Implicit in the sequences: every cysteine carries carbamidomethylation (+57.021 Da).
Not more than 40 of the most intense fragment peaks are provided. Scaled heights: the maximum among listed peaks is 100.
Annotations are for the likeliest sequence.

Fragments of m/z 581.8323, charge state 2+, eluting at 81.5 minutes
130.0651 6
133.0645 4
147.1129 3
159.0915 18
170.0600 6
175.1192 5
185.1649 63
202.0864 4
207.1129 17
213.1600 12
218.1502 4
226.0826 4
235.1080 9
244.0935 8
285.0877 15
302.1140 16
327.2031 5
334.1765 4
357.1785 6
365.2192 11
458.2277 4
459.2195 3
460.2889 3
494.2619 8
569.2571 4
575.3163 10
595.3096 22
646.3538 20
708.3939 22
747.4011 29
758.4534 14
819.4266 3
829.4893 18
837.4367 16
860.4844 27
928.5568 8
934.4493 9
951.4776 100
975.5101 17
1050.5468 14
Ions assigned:
y1 +R	175.12
y4 +ATL	460.29
y7 +GQL	758.45
y8 +A	829.49
y9 +V	928.56
b2 +SF	235.11
b3 +V	334.18
a2	207.11
Best match: SFVAGQLATLR, 90%
Modified residues: none
Molecular formula: C52H87N15O15
Mass error: -0.5 ppm
Organism: Mycobacterium tuberculosis
Stretches of unproven order: S1-F2, G5-L7, A8-L10
Probably mixed in: WDLTASELAR [z=2] - b2 302.11, y5 575.32, y6 646.35, y7 747.40, y8 860.48, y9 975.51

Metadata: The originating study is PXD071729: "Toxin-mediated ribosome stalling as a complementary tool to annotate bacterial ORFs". The sample was obtained from Mycobacterium tuberculosis H37Rv. Digestion protease: trypsin. MS/MS acquired on Orbitrap Eclipse.